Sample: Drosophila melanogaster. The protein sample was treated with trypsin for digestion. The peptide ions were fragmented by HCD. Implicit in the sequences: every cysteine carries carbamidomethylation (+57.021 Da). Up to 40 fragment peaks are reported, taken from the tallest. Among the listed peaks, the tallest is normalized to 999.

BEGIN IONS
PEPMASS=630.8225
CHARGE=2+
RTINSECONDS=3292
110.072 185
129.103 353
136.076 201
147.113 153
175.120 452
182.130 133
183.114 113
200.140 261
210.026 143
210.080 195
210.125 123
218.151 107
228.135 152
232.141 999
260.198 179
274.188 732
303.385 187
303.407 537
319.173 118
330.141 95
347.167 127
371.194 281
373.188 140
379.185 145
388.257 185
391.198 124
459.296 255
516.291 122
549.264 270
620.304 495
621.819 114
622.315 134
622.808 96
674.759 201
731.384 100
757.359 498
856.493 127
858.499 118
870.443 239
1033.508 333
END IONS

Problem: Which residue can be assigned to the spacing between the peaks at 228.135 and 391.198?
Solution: Peak-to-peak difference 163.063; matches tyrosine (Y), residue mass 163.063.

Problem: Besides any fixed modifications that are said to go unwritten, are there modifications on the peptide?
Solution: Negative.

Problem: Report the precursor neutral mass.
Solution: 1259.630 Da, obtained as 2 × (m/z − 1.00728).

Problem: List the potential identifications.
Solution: QVYLHATEGSR
How sure: 99%

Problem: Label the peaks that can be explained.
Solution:
y7 757.359
y6 620.304
y1 175.120
y9 1033.508
y5 549.264
a2 200.140
y8 870.443
imm(Y) 136.076
imm(H) 110.072
b2 228.135
y7 2+ 379.185
b3-H2O 373.188
precursor-NH3 2+ 622.315
b3 391.198
b2-H2O 210.125
y3 319.173
precursor-H2O 2+ 621.819

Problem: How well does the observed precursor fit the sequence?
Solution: theoretical_mz=630.8202; error=+3.6 ppm.

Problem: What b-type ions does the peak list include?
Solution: b2 and b3.

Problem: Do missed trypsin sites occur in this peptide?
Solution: The peptide contains none.

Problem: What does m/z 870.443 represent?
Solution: Peak m/z 870.443 -> y8: the last 8 residues (LHATEGSR), charge 1+.